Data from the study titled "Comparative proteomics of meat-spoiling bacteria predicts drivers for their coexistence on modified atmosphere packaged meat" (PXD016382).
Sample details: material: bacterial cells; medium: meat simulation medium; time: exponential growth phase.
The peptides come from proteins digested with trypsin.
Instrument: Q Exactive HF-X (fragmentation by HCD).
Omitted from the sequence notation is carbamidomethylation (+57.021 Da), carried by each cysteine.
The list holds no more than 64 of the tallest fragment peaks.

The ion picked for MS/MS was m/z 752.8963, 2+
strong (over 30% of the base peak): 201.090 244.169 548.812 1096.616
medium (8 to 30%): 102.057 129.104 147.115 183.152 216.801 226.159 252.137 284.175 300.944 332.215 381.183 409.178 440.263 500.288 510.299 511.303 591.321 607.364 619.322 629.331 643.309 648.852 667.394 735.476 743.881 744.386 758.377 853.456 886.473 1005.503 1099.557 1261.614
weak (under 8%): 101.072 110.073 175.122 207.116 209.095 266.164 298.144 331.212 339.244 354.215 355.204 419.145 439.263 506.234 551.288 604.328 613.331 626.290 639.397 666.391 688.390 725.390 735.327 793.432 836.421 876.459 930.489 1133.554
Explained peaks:
  147.115 y1+
  244.169 y2+
  500.288 y4+
  629.331 y5+
  758.377 y6+
  886.473 y7+
  1096.616 y9+
  548.812 y9++
  613.331 y10++
  648.852 y11++
  209.095 b2+
  409.178 b4+
  506.234 b5+
  619.322 b6+
  876.459 b8+
  1005.503 b9+
  1133.554 b10+
  1261.614 b11+
  129.104 y1-H2O+
  226.159 y2-H2O+
  354.215 y3-H2O+
  355.204 y3-NH3+
  604.328 y10-H2O++
  252.137 a3+
  381.183 a4+
  591.321 a6+
  743.881 parent-H2O++
  744.386 parent-NH3++
  201.090 int. AE
  298.144 int. PAE
  339.244 int. PIK
  725.390 int. PIKEEQ
  101.072 imm Q
  102.057 imm E
Proposed sequence: [Gln->pyro-Glu]-QPAEPIKEEQQPK
Confidence: 99%
PTMs: cyclisation to pyroglutamate on the N-terminus
Molecular formula: C66H105N17O23
Precursor error: +14.0 ppm
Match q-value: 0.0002
Protein: ATP-dependent RecD2 DNA helicase (recD2, A0AAW8RB25)
Location: 780-792
Organism: Carnobacterium divergens
Measured neutral mass: 1503.778 Da
Stretches of unproven order: Q1-P2